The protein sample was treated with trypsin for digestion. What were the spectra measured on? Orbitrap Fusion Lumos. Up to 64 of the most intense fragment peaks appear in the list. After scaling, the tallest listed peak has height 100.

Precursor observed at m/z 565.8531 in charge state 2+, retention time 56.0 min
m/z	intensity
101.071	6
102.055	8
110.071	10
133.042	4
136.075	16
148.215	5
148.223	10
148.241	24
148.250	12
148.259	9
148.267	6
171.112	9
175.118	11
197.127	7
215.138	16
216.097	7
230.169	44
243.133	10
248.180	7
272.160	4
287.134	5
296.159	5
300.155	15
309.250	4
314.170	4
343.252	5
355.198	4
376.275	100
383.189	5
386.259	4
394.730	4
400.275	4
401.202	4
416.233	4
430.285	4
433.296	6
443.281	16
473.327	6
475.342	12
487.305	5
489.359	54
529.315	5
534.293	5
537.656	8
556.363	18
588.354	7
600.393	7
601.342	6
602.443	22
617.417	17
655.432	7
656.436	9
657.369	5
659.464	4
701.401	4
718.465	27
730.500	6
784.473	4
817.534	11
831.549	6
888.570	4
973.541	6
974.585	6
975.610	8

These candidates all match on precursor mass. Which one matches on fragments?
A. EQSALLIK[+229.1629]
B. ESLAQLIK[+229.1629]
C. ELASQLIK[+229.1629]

Answer: C
Matched b and y fragment ions: 3 for A, 5 for B and 9 for C.

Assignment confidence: very high
Peaks accounted for: Imm-Q = 101.071, a(1) = 102.055, a(2) = 215.138, intact tag = 230.169, b(2) = 243.133, int(LAS) = 272.160, int(ASQ) = 287.134, b(3)-H2O = 296.159, b(3) = 314.170, y(1) = 376.275, b(4)-H2O = 383.189, b(4) = 401.202, y(2) = 489.359, y(3) = 602.443, y(4) = 730.500, y(5) = 817.534, y(6) = 888.570